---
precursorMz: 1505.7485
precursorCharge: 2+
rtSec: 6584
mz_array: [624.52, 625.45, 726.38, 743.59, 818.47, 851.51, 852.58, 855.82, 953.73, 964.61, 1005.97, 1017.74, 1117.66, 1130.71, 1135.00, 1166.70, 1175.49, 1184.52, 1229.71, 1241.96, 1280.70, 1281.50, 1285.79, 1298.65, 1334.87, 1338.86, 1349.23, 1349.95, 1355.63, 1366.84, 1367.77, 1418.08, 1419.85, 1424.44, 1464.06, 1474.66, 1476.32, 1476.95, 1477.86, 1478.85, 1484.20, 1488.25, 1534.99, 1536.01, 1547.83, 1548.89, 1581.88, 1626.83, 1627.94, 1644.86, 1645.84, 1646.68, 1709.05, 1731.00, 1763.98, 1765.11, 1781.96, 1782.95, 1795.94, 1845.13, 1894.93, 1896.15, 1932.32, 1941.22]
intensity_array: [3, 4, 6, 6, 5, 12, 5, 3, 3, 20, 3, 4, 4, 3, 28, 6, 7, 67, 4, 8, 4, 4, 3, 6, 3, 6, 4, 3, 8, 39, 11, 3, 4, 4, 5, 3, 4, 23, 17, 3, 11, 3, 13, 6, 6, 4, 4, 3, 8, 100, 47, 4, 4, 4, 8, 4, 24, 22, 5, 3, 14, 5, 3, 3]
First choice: TAENLDVPIYLHPAPVNSDIYQSYYK [confident, 99%]
Modifications: none
Molecular formula: C139H204N32O43
Calculated mass: 3009.4760 Da
Intensity explained: 82%
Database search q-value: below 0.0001
Protein's organism: Staphylococcus aureus
Measured neutral mass: 3009.482 Da
Interpreted peaks: 851.51 y6, 964.61 y7, 1166.70 y9, 1280.70 y10, 1476.95 y12, 1547.83 y13, 1644.86 y14, 1781.96 y15, 1894.93 y16, 1135.00 y19(2+), 1184.52 y20(2+), 1241.96 y21(2+), 1355.63 y23(2+), 1419.85 y24(2+), 743.59 b7, 953.73 b9, 1229.71 b11, 1366.84 b12, 1534.99 b14, 1731.00 b16, 1845.13 b17, 1626.83 y14-H2O, 1627.94 y14-NH3, 1763.98 y15-H2O, 726.38 b7-NH3, 1338.86 a12, 852.58 y6 13C, 1367.77 b12 13C, 1477.86 y12 13C, 1536.01 b14 13C, 1548.89 y13 13C, 1645.84 y14 13C, 1765.11 y15-H2O 13C, 1782.95 y15 13C

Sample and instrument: Sample origin: Staphylococcus aureus subsp. aureus str. Newman. The sample: strain: Newman; material: cells; medium: chemically defined medium without methionine; treatment: methionine addition after methionine deprivation; dose: 10 mM methionine; time: 240 min after methionine addition; method: Orbitrap Elite, label-free. Enzyme used for proteolysis: trypsin. Fragmentation = CID. Fragment m/z values are accurate only to about 0.5.